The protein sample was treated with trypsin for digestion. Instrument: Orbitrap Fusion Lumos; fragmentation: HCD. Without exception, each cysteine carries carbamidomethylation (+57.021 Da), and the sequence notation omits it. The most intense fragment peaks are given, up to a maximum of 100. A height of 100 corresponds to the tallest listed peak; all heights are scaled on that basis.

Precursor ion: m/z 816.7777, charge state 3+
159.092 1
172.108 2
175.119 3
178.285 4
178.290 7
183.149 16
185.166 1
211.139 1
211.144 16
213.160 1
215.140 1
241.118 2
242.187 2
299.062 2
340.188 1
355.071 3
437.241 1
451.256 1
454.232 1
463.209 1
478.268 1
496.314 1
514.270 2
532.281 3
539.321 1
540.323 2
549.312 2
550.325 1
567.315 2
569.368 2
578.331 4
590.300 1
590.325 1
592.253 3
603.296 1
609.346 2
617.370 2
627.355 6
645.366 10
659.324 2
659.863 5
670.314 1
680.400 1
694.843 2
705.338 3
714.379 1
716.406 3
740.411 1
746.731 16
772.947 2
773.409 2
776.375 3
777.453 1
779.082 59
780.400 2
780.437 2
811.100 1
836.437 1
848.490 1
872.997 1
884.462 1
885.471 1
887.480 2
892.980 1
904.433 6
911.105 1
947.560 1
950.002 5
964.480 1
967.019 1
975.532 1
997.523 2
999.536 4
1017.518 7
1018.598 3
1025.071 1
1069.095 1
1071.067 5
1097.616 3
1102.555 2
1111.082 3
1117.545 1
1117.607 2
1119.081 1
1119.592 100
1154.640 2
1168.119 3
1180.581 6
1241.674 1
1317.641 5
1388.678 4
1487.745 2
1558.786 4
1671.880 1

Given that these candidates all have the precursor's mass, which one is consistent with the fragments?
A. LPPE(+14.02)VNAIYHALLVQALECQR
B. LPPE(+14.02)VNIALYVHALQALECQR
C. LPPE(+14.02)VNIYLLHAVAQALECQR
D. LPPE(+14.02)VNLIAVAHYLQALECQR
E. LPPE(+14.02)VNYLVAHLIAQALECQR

Which one? D, LPPE(+14.02)VNLIAVAHYLQALECQR. The matched b and y ions number 17 for A, 23 for B, 19 for C, 28 for D and 16 for E.

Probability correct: 90%
Peak annotations: 175.119 = y(1) | 183.149 = a(2) | 211.144 = b(2) | 241.118 = int PE(+14.02) | 340.188 = int PE(+14.02)V | 437.241 = int PPE(+14.02)V | 451.256 = b(4) | 454.232 = int PE(+14.02)VN | 463.209 = y(3) | 550.325 = b(5) | 567.315 = int PE(+14.02)VNL | 592.253 = y(4) | 659.324 = y(10) 2+ | 680.400 = int PE(+14.02)VNLI | 694.843 = y(11) 2+ | 705.338 = y(5) | 714.379 = y(18) 3+ | 716.406 = b(13) 2+ | 746.731 = y(19) 3+ | 772.947 = b(14) 2+ | 776.375 = y(6) | 777.453 = b(7) | 779.082 = y(20) 3+ | 811.100 = precursor-NH3 3+ | 836.437 = y(14) 2+ | 884.462 = y(15)-NH3 2+ | 892.980 = y(15) 2+ | 904.433 = y(7) | 950.002 = y(16) 2+ | 999.536 = y(17) 2+ | 1017.518 = y(8) | 1071.067 = y(18) 2+ | 1111.082 = y(19)-NH3 2+ | 1119.592 = y(19) 2+ | 1168.119 = y(20) 2+ | 1180.581 = y(9) | 1317.641 = y(10) | 1388.678 = y(11) | 1487.745 = y(12) | 1558.786 = y(13) | 1671.880 = y(14)